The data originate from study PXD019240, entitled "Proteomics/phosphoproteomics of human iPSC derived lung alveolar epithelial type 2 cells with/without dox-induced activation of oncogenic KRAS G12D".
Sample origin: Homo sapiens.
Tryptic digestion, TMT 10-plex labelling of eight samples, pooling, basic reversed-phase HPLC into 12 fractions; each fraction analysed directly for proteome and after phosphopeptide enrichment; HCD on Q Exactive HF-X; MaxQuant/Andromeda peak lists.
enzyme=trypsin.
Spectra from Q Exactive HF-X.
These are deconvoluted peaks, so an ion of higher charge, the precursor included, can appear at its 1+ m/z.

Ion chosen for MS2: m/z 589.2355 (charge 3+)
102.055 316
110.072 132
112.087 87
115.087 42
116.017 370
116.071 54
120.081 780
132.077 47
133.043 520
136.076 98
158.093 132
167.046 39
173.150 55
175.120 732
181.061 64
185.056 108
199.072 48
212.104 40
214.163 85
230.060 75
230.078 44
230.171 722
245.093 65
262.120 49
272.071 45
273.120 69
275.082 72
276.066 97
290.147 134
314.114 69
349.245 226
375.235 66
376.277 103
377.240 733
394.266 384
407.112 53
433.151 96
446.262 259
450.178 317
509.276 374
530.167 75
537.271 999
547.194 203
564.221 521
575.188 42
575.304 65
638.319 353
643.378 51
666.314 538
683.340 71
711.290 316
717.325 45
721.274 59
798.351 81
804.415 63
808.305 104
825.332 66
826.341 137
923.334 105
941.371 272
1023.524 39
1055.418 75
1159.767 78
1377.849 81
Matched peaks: 175.120 (y1+), 290.147 (y2+), 450.178 (y3+), 564.221 (y4+), 711.290 (y5+), 825.332 (y6+), 377.240 (b1+), 537.271 (b2+), 666.314 (b3+), 826.341 (b4+), 941.371 (b5+), 1055.418 (b6+), 158.093 (y1-NH3+), 273.120 (y2-NH3+), 433.151 (y3-NH3+), 547.194 (y4-NH3+), 808.305 (y6-NH3+), 923.334 (y7-NH3+), 349.245 (a1+), 509.276 (a2+), 638.319 (a3+), 798.351 (a4+), 230.078 (internal-DN), 262.120 (internal-NF), 275.082 (internal-NC[+57.0215]), 276.066 (internal-C[+57.0215]D), 102.055 (Imm-E), 112.087 (Imm-R-NH3), 120.081 (Imm-F), 133.043 (Imm-C(cam)), 230.171 (whole tag)
Ranked matches:
- [+229.1629]-FC[+57.0215]EC[+57.0215]DNFNC[+57.0215]DR [secure, 99%]
PTMs: a TMT 6/10/11-plex tag on the N-terminus, carbamidomethylation on C2, carbamidomethylation on C4 and carbamidomethylation on C9; Theoretical neutral mass: 1764.6857 Da; Precursor mass error: -0.6 ppm; Explained intensity: 76%; Backbone bonds with an ion: 10 of 10; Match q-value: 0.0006; Taxon: Homo sapiens; Stretches of unproven order: none